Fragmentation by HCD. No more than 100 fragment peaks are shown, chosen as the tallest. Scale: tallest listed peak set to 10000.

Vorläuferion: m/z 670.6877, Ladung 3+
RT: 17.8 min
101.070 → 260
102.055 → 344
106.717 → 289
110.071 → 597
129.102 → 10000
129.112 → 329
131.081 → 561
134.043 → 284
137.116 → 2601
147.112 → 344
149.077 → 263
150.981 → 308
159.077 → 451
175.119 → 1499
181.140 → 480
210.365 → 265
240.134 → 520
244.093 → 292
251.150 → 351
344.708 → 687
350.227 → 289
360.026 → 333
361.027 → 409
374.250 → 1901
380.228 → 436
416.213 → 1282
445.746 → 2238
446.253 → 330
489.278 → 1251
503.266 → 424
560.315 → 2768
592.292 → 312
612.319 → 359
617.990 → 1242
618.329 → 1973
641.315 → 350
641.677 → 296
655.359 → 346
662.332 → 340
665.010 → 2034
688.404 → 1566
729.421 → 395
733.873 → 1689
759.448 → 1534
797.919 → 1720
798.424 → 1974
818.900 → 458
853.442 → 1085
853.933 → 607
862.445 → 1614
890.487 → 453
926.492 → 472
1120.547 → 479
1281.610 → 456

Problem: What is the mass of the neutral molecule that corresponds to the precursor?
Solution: Evaluating 3 × (m/z − 1.00728) gives 2009.041 Da.

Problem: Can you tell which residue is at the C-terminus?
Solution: R, that is, arginine.

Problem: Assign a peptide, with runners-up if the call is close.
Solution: {"SAKEKGKFEDMAKADKAR": 0.99}

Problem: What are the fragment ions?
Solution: 102.055 is immonium E; 129.112 is immonium R; 131.081 is a2; 159.077 is b2; 175.119 is y1; 344.708 is y6 2+; 374.250 is y3; 380.228 is y7 2+; 416.213 is b4; 445.746 is y8 2+; 489.278 is y4; 503.266 is b9 2+; 560.315 is y5; 641.315 is y11 2+; 641.677 is y17 3+; 665.010 is parent-NH3 3+; 688.404 is y6; 729.421 is b7; 733.873 is y13 2+; 759.448 is y7; 797.919 is y14 2+; 798.424 is y14 2+ 13C; 818.900 is b15 2+; 853.442 is y15-H2O 2+; 853.933 is y15-NH3 2+; 862.445 is y15 2+; 890.487 is y8; 926.492 is y16 2+; 1120.547 is b10; 1281.610 is y11